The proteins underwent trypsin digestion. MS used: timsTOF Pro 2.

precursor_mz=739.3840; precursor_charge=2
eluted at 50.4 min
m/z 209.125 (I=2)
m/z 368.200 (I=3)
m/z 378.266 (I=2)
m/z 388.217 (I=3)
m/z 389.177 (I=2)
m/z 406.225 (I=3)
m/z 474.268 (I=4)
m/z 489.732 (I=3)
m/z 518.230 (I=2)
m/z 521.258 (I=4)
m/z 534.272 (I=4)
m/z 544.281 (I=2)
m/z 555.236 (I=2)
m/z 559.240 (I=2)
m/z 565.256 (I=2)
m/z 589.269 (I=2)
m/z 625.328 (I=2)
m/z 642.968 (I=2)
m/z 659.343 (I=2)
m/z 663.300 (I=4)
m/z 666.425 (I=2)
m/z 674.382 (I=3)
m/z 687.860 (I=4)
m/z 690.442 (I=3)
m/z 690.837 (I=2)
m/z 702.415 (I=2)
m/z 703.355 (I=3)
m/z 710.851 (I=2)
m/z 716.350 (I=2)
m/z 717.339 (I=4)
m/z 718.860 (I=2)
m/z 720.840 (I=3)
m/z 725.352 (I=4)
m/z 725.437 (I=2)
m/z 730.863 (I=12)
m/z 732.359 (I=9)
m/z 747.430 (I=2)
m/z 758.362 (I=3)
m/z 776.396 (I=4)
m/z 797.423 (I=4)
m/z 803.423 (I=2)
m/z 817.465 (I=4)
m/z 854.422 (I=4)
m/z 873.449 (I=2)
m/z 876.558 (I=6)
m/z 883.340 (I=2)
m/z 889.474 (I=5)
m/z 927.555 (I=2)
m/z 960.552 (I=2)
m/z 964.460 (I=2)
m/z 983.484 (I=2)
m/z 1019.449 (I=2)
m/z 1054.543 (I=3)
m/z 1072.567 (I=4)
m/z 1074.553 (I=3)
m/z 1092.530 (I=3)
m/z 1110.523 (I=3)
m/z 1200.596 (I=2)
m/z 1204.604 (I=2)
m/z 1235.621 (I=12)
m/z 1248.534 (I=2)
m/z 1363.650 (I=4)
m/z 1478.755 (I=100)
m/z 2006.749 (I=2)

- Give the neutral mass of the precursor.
  First m/z − 1.00728, then × 2: 1476.753 Da.

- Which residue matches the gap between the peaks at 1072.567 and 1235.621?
  The residue mass of tyrosine (Y) is 163.063, which matches the gap of 163.054.

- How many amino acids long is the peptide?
  Length: 12 residues.

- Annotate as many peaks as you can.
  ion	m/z
b3-NH3	389.18
y4	474.27
b4	534.27
b5	663.30
precursor-NH3^2+	730.86
b6	776.40
b7	889.47
y9-H2O	1054.54
y9	1072.57
y10	1235.62

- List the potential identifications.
  NKYQELIN(deam)DIAR
How sure: 0.99

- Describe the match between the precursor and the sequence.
  With a calculated m/z of 739.3859, the error comes to -2.6 ppm.

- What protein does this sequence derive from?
  Ras GTPase-activating-like protein IQGAP1 (IQGAP1, P46940), residues 1476 to 1487.

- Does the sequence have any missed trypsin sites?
  Number missed: 1, directly after K2.